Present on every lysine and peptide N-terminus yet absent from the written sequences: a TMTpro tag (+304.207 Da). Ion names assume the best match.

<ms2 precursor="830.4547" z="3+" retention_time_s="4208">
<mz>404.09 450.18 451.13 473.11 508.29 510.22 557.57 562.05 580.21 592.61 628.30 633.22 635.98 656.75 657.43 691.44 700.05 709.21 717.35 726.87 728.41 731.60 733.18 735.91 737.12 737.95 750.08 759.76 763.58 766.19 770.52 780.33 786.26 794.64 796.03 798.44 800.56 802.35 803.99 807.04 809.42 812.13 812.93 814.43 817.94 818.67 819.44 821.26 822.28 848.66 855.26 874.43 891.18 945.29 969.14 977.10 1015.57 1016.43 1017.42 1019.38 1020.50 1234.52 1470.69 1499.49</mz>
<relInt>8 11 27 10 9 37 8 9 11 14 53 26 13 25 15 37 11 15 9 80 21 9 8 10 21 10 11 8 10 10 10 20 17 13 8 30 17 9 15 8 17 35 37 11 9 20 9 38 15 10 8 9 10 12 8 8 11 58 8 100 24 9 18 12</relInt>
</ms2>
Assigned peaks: 404.09 [b1], 451.13 [y1], 473.11 [b2-H2O or b8²⁺], 510.22 [y7²⁺], 557.57 [b10²⁺], 580.21 [y2], 592.61 [b11²⁺], 628.30 [b12²⁺], 633.22 [b4], 656.75 [b13²⁺], 691.44 [b14-H2O²⁺], 709.21 [y3], 726.87 [b15-H2O²⁺], 728.41 [y13-H2O²⁺], 735.91 [b15²⁺], 737.12 [y13²⁺], 780.33 [y4], 855.26 [b18²⁺], 874.43 [b7], 891.18 [b19²⁺], 945.29 [b8], 1016.43 [b9], 1017.42 [b9+i], 1019.38 [y7], 1020.50 [y7+i], 1234.52 [y10], 1470.69 [b15]
Best hit: VSAAPGSAAPAAGSAPAAAEEK [0.99]
PTMs: only the fixed ones
Calculated monoisotopic mass: 2488.3419 Da
Bonds covered: 14 of 21
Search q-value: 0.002
Order not shown by the fragments: S2-A4, P5-S7, S14-A15, P16-A18

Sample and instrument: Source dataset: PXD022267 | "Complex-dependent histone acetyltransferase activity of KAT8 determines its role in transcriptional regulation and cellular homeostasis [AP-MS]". The sample under study is from Homo sapiens. The sample: strain: THP-1; material: cells, anti-FLAG immunoprecipitate; treatment: anti-FLAG pull-down; mixed bait: parental, FLAG-KANSL2, FLAG-KANSL3, FLAG-KAT8. Protein digestion was performed with trypsin. Instrument: Orbitrap Fusion Lumos; fragmentation: CID. The fragment scans are low resolution (about ±0.5 m/z).